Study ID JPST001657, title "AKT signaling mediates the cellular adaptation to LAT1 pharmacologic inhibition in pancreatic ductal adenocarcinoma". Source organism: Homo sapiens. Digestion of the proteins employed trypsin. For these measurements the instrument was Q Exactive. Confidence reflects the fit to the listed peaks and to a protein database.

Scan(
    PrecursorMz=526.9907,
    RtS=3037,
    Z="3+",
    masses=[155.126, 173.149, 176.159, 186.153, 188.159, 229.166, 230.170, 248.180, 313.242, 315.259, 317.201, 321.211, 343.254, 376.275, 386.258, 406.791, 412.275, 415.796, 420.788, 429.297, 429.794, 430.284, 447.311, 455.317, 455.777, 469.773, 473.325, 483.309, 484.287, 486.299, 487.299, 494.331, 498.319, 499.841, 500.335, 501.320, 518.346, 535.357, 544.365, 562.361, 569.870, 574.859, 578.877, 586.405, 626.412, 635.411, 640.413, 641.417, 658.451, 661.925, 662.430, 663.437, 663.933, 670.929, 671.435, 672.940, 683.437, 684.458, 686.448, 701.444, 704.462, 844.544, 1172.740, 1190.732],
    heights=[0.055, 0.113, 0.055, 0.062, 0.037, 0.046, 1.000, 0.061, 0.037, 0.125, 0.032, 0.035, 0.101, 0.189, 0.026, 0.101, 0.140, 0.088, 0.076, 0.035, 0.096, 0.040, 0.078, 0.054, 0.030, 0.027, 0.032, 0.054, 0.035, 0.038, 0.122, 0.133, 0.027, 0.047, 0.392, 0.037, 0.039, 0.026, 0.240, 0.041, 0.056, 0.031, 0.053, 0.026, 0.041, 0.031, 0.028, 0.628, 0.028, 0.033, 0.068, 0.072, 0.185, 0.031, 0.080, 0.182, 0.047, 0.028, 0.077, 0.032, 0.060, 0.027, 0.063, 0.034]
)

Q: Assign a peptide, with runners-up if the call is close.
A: (+229.16)-LS(+79.97)AK(+229.16)PPAK(+229.16), probability 0.99

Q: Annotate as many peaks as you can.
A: 230.170 (cleaved tag); 641.417 (y4); 544.365 (y3); 376.275 (y1); 412.275 (b2-H3PO4); 494.331 (prec-H3PO4+++); 315.259 (a1); 343.254 (b1); 447.311 (y2); 420.788 (b4-H3PO4++); 569.870 (y7-H3PO4++); 483.309 (b3-H3PO4); 499.841 (y5++); 430.284 (y2-NH3); 321.211 (y4++); 469.773 (b4++); 535.357 (y6++)

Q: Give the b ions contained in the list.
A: b1 and b4.

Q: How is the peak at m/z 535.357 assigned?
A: You are looking at y6++ at m/z 535.357, which corresponds to the last 6 residues (AKPPAK), charge 2+.

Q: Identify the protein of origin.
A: Non-histone chromosomal protein HMG-14 (HMGN1, P05114), residues 24 to 31.

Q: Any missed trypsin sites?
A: Zero missed sites.